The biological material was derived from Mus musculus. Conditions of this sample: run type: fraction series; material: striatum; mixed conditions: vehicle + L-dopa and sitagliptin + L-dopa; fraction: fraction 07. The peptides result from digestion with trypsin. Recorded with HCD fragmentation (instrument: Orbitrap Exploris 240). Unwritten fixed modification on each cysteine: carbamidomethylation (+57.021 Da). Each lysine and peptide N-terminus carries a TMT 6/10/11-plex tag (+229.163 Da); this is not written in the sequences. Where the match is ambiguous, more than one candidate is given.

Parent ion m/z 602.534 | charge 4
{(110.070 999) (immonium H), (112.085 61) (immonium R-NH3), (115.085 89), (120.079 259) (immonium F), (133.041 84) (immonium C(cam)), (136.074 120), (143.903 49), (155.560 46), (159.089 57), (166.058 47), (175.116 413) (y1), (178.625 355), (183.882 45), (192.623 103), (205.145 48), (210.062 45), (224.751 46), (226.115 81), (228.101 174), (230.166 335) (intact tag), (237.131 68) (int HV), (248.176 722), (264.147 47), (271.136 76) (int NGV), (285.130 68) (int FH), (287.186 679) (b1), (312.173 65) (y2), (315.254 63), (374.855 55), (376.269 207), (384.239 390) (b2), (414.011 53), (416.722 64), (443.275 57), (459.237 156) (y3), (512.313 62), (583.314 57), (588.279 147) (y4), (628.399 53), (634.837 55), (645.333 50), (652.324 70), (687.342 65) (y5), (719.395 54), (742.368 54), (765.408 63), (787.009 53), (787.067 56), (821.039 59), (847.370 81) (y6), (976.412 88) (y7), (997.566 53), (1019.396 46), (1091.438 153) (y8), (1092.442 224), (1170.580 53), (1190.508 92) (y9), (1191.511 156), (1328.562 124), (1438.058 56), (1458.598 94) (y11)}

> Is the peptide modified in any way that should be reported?
No, nothing to report.

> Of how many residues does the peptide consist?
Its length is 19 residues.

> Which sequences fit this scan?
GPPPTNGVMHVDECVEFHR, 0.99

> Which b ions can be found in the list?
b1 and b2.

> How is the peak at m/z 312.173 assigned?
For m/z 312.173, the assignment is y2: the last 2 residues (HR), charge 1+.